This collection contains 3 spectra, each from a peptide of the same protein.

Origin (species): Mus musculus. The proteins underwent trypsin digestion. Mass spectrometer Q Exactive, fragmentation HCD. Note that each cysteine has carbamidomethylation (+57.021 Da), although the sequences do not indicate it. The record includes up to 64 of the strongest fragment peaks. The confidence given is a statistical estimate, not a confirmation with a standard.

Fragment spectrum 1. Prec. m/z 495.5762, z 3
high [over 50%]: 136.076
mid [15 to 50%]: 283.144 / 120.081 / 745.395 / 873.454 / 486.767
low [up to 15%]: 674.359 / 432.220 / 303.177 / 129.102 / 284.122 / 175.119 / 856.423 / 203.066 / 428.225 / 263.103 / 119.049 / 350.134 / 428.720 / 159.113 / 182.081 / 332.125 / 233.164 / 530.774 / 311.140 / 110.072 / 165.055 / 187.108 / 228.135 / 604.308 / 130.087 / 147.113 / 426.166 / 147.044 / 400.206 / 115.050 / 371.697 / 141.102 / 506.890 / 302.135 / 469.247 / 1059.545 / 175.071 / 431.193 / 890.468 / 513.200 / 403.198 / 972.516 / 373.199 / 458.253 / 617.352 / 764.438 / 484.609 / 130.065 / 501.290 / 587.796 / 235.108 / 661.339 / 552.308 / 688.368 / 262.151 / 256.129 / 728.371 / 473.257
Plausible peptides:
1. YFDSVQAK(gg)EQR (99%)
Ions assigned: [(120.081, "F immonium"), (136.076, "Y immonium"), (159.113, "int. SV-CO"), (175.071, "int. DS-CO"), (175.119, "y1"), (187.108, "int. SV"), (203.066, "int. DS"), (228.135, "int. VQ"), (235.108, "int. FD-CO"), (263.103, "int. FD"), (283.144, "a2"), (284.122, "int. DSV-H2O"), (302.135, "int. DSV"), (303.177, "y2"), (311.140, "b2"), (332.125, "int. FDS-H2O"), (350.134, "int. FDS"), (373.199, "y5++"), (426.166, "b3"), (428.225, "y6-H2O++"), (428.720, "y6-NH3++"), (432.220, "y3"), (486.767, "y7++"), (513.200, "b4"), (587.796, "y9++"), (674.359, "y4"), (728.371, "y5-NH3"), (745.395, "y5"), (856.423, "y6-NH3"), (873.454, "y6"), (972.516, "y7"), (1059.545, "y8")]

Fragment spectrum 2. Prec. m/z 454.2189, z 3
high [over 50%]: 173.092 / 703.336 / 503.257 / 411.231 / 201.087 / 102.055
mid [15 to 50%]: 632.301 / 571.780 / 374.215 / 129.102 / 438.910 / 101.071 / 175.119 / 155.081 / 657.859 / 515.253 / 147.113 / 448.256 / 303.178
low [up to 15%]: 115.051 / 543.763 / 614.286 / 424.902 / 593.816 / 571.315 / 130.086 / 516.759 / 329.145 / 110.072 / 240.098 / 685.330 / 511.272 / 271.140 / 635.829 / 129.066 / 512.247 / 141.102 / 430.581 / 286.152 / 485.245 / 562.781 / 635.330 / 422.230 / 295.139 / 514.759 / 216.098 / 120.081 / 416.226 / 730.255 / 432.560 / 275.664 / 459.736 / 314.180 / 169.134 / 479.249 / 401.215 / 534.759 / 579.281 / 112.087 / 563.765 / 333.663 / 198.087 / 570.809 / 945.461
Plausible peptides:
1. AEQSK(gg)AEEAQR (99%)
Ions assigned: [(101.071, "Q immonium"), (102.055, "E immonium"), (112.087, "R-NH3 immonium"), (173.092, "a2"), (175.119, "y1"), (198.087, "int. QS-H2O"), (201.087, "b2"), (216.098, "int. QS"), (286.152, "y2-NH3"), (303.178, "y2"), (314.180, "int. K(gg)A"), (329.145, "b3"), (374.215, "y3"), (401.215, "int. SK(gg)A"), (485.245, "y4-H2O"), (503.257, "y4"), (516.759, "y8++"), (571.780, "y9-H2O++"), (614.286, "y5-H2O"), (632.301, "y5"), (685.330, "y6-H2O"), (703.336, "y6")]

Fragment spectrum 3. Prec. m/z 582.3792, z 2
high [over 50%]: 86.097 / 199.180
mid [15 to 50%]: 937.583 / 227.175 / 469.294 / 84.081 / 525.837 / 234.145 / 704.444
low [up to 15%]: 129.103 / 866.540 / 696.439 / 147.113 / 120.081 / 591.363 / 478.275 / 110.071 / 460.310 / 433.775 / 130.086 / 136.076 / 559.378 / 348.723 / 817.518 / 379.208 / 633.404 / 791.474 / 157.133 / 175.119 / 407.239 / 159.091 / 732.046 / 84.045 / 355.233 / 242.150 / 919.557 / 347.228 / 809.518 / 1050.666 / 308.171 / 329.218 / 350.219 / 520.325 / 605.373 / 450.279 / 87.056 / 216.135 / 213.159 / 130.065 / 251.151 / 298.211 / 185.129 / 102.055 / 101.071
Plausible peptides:
1. LLAGLHVLLSK (99%)
Ions assigned: [(84.081, "K-NH3 immonium"), (86.097, "L/I immonium"), (110.071, "H immonium"), (129.103, "y1-H2O"), (130.086, "y1-NH3"), (147.113, "y1"), (157.133, "int. LA-CO"), (185.129, "int. LA"), (199.180, "a2"), (213.159, "int. VL"), (216.135, "y2-H2O"), (227.175, "b2"), (234.145, "y2"), (242.150, "int. LAG"), (251.151, "int. LH"), (298.211, "b3"), (308.171, "int. GLH"), (329.218, "y3-H2O"), (347.228, "y3"), (348.723, "y6++"), (350.219, "int. LHV"), (355.233, "b4"), (379.208, "int. AGLH"), (407.239, "int. GLHV"), (433.775, "y8++"), (460.310, "y4"), (469.294, "y9++"), (525.837, "y10++"), (559.378, "y5"), (605.373, "b6"), (696.439, "y6"), (704.444, "b7"), (809.518, "y7"), (817.518, "b8"), (866.540, "y8"), (937.583, "y9"), (1050.666, "y10")]

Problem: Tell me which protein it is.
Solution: E3 ubiquitin-protein ligase UBR2 (Ubr2, Q6WKZ8).